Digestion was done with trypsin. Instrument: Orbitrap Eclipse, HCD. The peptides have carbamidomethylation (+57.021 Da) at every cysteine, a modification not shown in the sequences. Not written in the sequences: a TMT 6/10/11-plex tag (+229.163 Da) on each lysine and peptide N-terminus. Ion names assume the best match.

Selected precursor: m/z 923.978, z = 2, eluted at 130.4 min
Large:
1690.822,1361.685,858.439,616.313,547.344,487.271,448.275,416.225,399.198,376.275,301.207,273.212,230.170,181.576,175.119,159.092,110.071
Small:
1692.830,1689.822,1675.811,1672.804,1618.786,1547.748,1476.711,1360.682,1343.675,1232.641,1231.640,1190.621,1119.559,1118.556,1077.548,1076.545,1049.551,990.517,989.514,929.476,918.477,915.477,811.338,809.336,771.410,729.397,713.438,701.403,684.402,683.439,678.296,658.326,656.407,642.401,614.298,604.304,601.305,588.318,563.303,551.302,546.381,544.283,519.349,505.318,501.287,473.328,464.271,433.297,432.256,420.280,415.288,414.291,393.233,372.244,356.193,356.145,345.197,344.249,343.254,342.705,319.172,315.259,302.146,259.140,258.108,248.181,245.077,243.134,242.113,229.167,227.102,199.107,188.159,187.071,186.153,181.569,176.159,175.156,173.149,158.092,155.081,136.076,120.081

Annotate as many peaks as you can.
230.170 (cleaved tag), 487.271 (b3), 301.207 (b1), 399.198 (y4-NH3), 616.313 (b4), 273.212 (a1), 858.439 (b6), 175.119 (y1), 416.225 (y4), 929.476 (b7), 120.081 (imm(F)), 989.514 (y11), 729.397 (b5), 372.244 (b2), 1077.548 (b8 iso1), 1360.682 (b12), 658.326 (y8), 1076.545 (b8), 588.318 (a4), 158.092 (y1-NH3), 302.146 (y3-NH3), 242.113 (int(PGS)), 771.410 (y9), 918.477 (y10), 344.249 (a2), 1231.640 (y13), 601.305 (y7), 701.403 (a5), 1118.556 (y12), 544.283 (y6), 319.172 (y3)

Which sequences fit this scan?
AADELEAFLGGGAPGSR 0.99
Likely also present: M(ox)GEDMHTIGFGIYEVPEELTGQTNIHLGK/4 at m/z 923.47, with 376.275 (y1), 433.297 (y2), 546.381 (y3), 678.296 (b4), 683.439 (y4), 809.336 (b5)